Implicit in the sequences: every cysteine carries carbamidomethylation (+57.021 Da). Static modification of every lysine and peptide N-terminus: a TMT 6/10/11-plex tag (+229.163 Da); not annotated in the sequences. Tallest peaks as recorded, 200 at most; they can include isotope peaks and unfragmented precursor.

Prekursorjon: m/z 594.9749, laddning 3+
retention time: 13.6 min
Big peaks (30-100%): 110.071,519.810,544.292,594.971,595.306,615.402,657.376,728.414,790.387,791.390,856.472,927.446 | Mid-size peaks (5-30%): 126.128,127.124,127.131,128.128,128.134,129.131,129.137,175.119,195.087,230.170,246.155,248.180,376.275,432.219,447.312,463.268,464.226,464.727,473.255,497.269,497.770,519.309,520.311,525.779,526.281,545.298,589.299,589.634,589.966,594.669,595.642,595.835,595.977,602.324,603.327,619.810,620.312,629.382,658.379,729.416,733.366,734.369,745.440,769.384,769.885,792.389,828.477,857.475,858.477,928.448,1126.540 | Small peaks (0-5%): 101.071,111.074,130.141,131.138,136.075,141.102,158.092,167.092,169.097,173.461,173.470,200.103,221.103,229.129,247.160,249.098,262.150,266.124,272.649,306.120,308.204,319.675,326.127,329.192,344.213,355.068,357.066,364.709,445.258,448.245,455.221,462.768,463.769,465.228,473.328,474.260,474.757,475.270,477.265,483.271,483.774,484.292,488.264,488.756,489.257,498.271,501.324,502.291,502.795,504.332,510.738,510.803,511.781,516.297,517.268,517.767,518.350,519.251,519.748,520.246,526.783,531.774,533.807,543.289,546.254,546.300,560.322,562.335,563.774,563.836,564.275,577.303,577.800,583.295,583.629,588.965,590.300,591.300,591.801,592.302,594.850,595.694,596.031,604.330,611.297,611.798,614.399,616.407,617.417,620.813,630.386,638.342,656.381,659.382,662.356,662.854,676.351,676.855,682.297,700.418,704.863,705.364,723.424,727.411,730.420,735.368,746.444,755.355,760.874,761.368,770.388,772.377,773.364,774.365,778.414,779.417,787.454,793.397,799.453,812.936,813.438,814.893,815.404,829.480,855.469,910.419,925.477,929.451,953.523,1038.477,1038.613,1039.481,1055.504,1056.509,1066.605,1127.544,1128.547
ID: NEAIAQHGMGLGEAR - high, 99%
Theoretical neutral mass: 1781.9046 Da
Precursor error: -0.9 ppm
Explained intensity: 76%
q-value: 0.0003
Protein match: Uncharacterized protein (CTHT_0047130, G0S9T7)
Neutral mass: 1781.903 Da
Order taken from the database: none
Assignments:
  101.071 imm. Q
  110.071 imm. H
  111.074 imm. H iso1
  126.128 reporter ion
  127.124 reporter ion
  127.131 reporter ion
  128.128 reporter ion
  128.134 reporter ion
  129.131 reporter ion
  129.137 reporter ion
  130.141 reporter ion
  131.138 reporter ion
  158.092 y1-NH3
  167.092 internal HG-CO
  175.119 y1
  195.087 internal HG
  200.103 internal AQ
  229.129 y2-NH3
  230.170 intact tag
  246.155 y2
  247.160 y2 iso1
  266.124 internal QH
  326.127 internal HGM
  344.213 b1
  432.219 y4
  445.258 a2
  455.221 y9-H2O++
  464.226 y9++
  464.727 y9++ iso1
  465.228 y9++ iso2
  473.255 b2
  474.260 b2 iso1
  488.264 b7-H2O++
  488.756 b7-NH3++
  489.257 b7-NH3++ iso1
  497.269 b7++
  497.770 b7++ iso1
  498.271 b7++ iso2
  516.297 a3
  517.268 b8-NH3++
  517.767 b8-NH3++ iso1
  519.251 y10-H2O++
  519.748 y10-H2O++ iso1
  520.246 y10-H2O++ iso2
  525.779 b8++
  526.281 b8++ iso1
  526.783 b8++ iso2
  544.292 b3
  545.298 b3 iso1
  546.300 b3 iso2
  563.774 y11++
  564.275 y11++ iso1
  588.965 precursor-H2O+++
  589.299 precursor-NH3+++
  589.634 precursor-NH3+++ iso1
  589.966 precursor-NH3+++ iso2
  590.300 precursor-NH3+++ iso3
  591.300 b9++
  591.801 b9++ iso1
  592.302 b9++ iso2
  594.971 precursor+++
  595.306 precursor+++ iso1
  595.642 precursor+++ iso2
  595.977 precursor+++ iso3
  602.324 y6
  603.327 y6 iso1
  604.330 y6 iso2
  611.297 b10-NH3++
  611.798 b10-NH3++ iso1
  619.810 b10++
  620.312 b10++ iso1
  620.813 b10++ iso2
  629.382 a4
  630.386 a4 iso1
  657.376 b4
  658.379 b4 iso1
  659.382 b4 iso2
  676.351 b11++
  676.855 b11++ iso1
  700.418 a5
  704.863 b12++
  705.364 b12++ iso1
  728.414 b5
  729.416 b5 iso1
  730.420 b5 iso2
  733.366 y7
  734.369 y7 iso1
  735.368 y7 iso2
  760.874 b13-NH3++
  769.384 b13++
  769.885 b13++ iso1
  770.388 b13++ iso2
  772.377 y8-H2O
  773.364 y8-NH3
  774.365 y8-NH3 iso1
  790.387 y8
  791.390 y8 iso1
  792.389 y8 iso2
  793.397 y8 iso3
  828.477 a6
  829.480 a6 iso1
  856.472 b6
  857.475 b6 iso1
  858.477 b6 iso2
  910.419 y9-NH3
  927.446 y9
  928.448 y9 iso1
  929.451 y9 iso2
  1038.477 y10-NH3
  1039.481 y10-NH3 iso1
  1055.504 y10
  1056.509 y10 iso1
  1126.540 y11
  1127.544 y11 iso1
  1128.547 y11 iso2

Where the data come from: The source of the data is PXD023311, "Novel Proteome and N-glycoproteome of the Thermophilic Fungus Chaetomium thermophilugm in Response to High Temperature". The biological material was derived from Thermochaetoides thermophila. Sample details: strain: CGMCC 3.17990; material: mycelium; medium: CCM medium; time: 3 days growth; temperature: 30, 50 and 55 °C mixed in one TMT set; fraction: 13. The proteins underwent trypsin digestion. Fragment spectra were generated by HCD and measured on Q Exactive Plus.